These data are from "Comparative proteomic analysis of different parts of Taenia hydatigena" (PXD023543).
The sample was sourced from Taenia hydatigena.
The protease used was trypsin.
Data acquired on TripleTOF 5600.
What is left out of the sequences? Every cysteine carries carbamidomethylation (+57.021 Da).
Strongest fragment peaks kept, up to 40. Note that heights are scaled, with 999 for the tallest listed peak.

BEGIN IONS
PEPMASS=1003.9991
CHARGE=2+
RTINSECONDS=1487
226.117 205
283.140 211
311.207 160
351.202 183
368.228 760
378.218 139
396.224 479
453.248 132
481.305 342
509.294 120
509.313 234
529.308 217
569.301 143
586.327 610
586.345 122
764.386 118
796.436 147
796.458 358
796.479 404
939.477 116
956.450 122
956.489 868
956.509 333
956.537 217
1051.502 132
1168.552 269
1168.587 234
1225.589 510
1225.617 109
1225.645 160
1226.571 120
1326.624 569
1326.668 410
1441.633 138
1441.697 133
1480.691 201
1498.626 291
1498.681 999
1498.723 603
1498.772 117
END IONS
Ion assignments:
- y5, 529.308
- y6, 586.327
- y8, 796.458
- y9, 956.489
- y11, 1168.587
- y12, 1225.589
- y13, 1326.668
- y14, 1441.697
- y15, 1498.681
- b3, 226.117
- b4, 283.140
- b5, 396.224
- b6, 509.313
- b12, 1051.502
- y6-NH3, 569.301
- y9-NH3, 939.477
- y15-H2O, 1480.691
- b5-H2O, 378.218
- b9-H2O, 764.386
- a5, 368.228
Peptide call: GPAGLIGDTGPDCPIGPSGIR [99%]
Modified residues: only the fixed ones | Elemental formula: C85H139N25O29S | Calculated monoisotopic mass: 2005.9891 Da | Order not fixed by the main ion series: G1-A3, P11-D12, P14-I15, P17-R21